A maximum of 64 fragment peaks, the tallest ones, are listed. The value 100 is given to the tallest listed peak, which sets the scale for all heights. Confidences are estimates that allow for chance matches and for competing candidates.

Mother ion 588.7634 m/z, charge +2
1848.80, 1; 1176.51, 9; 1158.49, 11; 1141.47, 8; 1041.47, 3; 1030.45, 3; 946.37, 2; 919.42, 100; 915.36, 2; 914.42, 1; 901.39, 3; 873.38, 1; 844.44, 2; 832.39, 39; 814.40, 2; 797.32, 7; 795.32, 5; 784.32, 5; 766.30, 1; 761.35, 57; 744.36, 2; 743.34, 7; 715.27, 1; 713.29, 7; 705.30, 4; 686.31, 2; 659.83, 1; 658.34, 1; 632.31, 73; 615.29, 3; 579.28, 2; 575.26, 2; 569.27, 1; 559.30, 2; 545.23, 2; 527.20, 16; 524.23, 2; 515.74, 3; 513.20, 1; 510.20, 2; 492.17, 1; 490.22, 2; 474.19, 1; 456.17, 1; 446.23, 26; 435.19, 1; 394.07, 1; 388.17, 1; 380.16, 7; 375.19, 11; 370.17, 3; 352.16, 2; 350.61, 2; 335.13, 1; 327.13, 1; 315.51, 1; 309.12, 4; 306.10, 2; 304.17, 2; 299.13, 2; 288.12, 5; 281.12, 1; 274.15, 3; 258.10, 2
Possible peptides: {"EQSAEWAAER": "confident"}
Chemical formula: C49H73N15O19
Explained intensity: 73%
Cleavages seen: 6 of 9
Precursor neutral mass: 1175.512 Da
Annotation:
446.23,y4
632.31,y5
761.35,y6
832.39,y7
919.42,y8
545.23,b5
873.38,b8
615.29,y5-17
743.34,y6-18
814.40,y7-18
1030.45,y9-17
515.74,y9-17^2+
327.13,b3-18
527.20,b5-18
713.29,b6-18
784.32,b7-18
288.12,internal SAE

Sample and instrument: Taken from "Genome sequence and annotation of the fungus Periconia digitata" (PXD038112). Sample: Periconia digitata. Sample conditions: strain: Y3 (CNCM I-4278); material: mycelium. The proteins were cleaved with trypsin. The instrument used was timsTOF Pro.